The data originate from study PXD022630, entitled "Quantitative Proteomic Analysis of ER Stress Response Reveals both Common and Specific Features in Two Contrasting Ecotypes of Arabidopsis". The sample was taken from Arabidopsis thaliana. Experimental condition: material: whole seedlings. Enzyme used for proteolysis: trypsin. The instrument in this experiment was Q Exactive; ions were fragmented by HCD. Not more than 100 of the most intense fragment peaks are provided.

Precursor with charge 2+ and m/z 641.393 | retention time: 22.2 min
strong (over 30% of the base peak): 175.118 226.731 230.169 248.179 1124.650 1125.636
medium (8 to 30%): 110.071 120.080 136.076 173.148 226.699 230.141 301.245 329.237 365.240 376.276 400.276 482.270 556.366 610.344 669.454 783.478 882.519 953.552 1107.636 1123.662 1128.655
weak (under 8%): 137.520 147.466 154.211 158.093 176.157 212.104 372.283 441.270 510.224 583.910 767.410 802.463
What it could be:
1. (+229.16)-VAVGLNPNIR 0.99
Share of listed intensity explained: 43%; Bond coverage: 6 of 9; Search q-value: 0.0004
Annotation: 230.17 [intact tag]; 175.12 [y1]; 783.48 [b6]; 953.55 [y9]; 301.25 [a1]; 329.24 [b1]; 556.37 [b4]; 400.28 [b2]; 882.52 [y8]; 669.45 [b5]; 482.27 [y4-NH3]; 372.28 [a2]; 158.09 [y1-NH3]